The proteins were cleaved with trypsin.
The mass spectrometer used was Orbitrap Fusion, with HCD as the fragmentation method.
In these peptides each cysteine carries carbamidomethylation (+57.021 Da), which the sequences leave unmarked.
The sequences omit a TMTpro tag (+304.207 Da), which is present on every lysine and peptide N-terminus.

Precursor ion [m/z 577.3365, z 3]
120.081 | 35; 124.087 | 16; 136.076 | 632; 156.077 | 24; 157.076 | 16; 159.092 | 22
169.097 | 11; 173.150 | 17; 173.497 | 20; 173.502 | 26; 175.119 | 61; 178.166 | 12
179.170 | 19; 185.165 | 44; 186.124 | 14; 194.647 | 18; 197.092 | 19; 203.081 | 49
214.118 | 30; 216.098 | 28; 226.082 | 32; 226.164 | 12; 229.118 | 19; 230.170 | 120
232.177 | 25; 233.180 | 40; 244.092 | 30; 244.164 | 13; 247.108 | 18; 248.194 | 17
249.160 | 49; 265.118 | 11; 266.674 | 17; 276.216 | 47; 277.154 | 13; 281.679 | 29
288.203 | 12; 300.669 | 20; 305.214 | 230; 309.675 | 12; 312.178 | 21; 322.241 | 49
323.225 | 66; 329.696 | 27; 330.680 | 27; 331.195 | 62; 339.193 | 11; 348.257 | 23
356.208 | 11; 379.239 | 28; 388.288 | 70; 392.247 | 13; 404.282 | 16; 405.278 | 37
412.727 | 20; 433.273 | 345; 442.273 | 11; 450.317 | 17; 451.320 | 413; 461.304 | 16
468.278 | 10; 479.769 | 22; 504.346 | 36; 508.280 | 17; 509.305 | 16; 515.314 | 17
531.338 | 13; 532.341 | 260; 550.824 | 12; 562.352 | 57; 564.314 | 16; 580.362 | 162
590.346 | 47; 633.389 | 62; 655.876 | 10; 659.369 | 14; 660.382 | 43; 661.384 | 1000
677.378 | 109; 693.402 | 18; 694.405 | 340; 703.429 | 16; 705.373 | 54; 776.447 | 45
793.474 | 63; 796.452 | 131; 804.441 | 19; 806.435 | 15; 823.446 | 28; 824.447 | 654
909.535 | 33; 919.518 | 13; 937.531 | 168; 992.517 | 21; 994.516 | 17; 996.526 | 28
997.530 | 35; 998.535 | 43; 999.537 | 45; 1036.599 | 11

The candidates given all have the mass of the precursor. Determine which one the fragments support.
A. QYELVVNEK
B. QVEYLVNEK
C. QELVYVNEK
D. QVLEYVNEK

Option B. Series b and y, matched ions: 8 for A, 11 for B, 8 for C and 9 for D.

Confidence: secure, 99%
Identified fragments:
* 136.076 = immonium Y
* 186.124 = internal VN-CO
* 214.118 = internal VN
* 216.098 = internal NE-CO
* 226.082 = internal NE-H2O
* 226.164 = y(1)(2+)
* 229.118 = internal VE
* 244.092 = internal NE
* 249.160 = internal YL-CO
* 277.154 = internal YL
* 281.679 = y(2)-H2O(2+)
* 305.214 = whole tag
* 339.193 = y(3)-NH3(2+)
* 405.278 = a(1)
* 433.273 = b(1)
* 451.320 = y(1)
* 504.346 = a(2)
* 515.314 = b(2)-NH3
* 532.341 = b(2)
* 562.352 = y(2)-H2O
* 580.362 = y(2)
* 633.389 = a(3)
* 661.384 = b(3)
* 677.378 = y(3)-NH3
* 694.405 = y(3)
* 776.447 = y(4)-NH3
* 793.474 = y(4)
* 796.452 = a(4)
* 806.435 = b(4)-H2O
* 824.447 = b(4)
* 909.535 = a(5)
* 919.518 = b(5)-H2O
* 937.531 = b(5)
* 1036.599 = b(6)